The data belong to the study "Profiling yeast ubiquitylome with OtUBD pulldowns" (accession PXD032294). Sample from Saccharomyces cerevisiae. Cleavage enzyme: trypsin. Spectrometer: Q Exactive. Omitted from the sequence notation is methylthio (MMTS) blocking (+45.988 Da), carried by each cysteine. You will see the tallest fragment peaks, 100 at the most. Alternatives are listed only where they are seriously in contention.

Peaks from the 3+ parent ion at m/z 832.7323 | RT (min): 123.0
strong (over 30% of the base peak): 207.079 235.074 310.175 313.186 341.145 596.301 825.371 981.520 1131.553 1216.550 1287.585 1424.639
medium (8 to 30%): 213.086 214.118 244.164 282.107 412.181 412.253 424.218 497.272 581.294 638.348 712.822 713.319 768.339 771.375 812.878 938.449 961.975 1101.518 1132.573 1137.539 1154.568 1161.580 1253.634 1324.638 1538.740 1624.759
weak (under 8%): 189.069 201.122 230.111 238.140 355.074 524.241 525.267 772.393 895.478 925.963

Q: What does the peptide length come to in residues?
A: Residue count: 23.

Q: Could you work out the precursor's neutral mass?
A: 2495.175 Da, obtained as 3 × (m/z − 1.00728).

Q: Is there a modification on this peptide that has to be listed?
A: Yes, report oxidation on M1.

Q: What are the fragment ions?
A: 201.122 -> internal LS | 207.079 -> a2 | 213.086 -> internal PD | 235.074 -> b2 | 310.175 -> y2 | 313.186 -> internal QAL | 341.145 -> internal PDQ | 412.181 -> internal PDQA | 424.218 -> y3 | 525.267 -> internal PDQAL | 596.301 -> y5 | 638.348 -> internal PDQALL | 712.822 -> y13++ | 713.319 -> y13++ M+1 | 812.878 -> y15++ | 825.371 -> y8 | 925.963 -> y17++ | 938.449 -> y9 | 1101.518 -> y10 | 1131.553 -> y21++ | 1216.550 -> y11 | 1287.585 -> y12 | 1424.639 -> y13 | 1624.759 -> y15

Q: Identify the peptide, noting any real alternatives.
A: {"M[Oxidation]SPDQALLSLHADYIGGDTANYK": 0.99}

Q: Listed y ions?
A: y2, y3, y5, y8, y9, y10, y11, y12, y13, y15, y17 and y21.

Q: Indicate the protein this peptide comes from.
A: 1,3-beta-glucan synthase component FKS1 (FKS1, P38631), residues 200 to 222.

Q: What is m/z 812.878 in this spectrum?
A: Assignment for m/z 812.878: y15++, i.e. the last 15 residues (SLHADYIGGDTANYK), charge 2+.